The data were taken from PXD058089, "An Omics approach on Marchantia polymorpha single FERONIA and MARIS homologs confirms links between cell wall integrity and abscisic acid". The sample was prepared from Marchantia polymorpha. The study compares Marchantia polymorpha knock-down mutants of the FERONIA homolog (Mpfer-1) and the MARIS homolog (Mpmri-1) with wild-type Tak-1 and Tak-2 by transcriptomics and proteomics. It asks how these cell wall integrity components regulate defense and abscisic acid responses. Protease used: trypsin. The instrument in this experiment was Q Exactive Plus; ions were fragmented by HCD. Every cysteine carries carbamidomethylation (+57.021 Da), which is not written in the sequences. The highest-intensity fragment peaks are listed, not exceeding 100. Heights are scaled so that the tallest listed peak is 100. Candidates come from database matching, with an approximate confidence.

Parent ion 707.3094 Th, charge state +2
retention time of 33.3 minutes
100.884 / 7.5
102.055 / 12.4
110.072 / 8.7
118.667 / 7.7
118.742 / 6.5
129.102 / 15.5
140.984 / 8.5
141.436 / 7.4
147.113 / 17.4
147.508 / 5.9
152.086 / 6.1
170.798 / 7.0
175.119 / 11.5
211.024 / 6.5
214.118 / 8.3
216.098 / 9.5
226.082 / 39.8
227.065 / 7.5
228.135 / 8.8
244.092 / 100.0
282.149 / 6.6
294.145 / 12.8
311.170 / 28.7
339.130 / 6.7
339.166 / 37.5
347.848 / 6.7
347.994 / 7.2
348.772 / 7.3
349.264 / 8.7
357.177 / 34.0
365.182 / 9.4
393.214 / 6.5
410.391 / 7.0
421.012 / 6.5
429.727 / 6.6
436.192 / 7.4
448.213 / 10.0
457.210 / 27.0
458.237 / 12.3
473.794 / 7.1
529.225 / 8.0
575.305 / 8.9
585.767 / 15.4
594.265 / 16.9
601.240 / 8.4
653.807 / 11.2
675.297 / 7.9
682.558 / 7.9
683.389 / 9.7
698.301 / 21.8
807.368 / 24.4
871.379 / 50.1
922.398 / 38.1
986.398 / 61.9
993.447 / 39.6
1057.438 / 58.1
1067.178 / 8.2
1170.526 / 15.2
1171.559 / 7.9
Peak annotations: {"y1": 147.113, "y3": 457.210, "y4": 594.265, "y7": 871.379, "y7++": 436.192, "y8": 986.398, "y9": 1057.438, "y9++": 529.225, "y10": 1170.526, "y10++": 585.767, "b2": 244.092, "b3": 357.177, "y1-H2O": 129.102, "y3-CH4SO": 393.214, "y8-CH4SO": 922.398, "y9-CH4SO": 993.447, "b2-H2O": 226.082, "b2-NH3": 227.065, "b3-H2O": 339.166, "a1": 102.055, "a2": 216.098, "p-H2O++": 698.301, "int(NL)": 228.135, "imm H": 110.072}
Best candidate: ENLADGGYHM[Oxidation]YK (prob. 0.99)
Modifications: oxidation on M10; Theoretical neutral mass: 1412.6031 Da; Share of listed intensity explained: 67%; Backbone bonds with an ion: 7 of 11; Protein: Uncharacterized protein (AXG93_1838s1170, A0A176WFB2); Position in protein: 267-278; Order taken from the database: E1-N2, G6-Y8, M10-Y11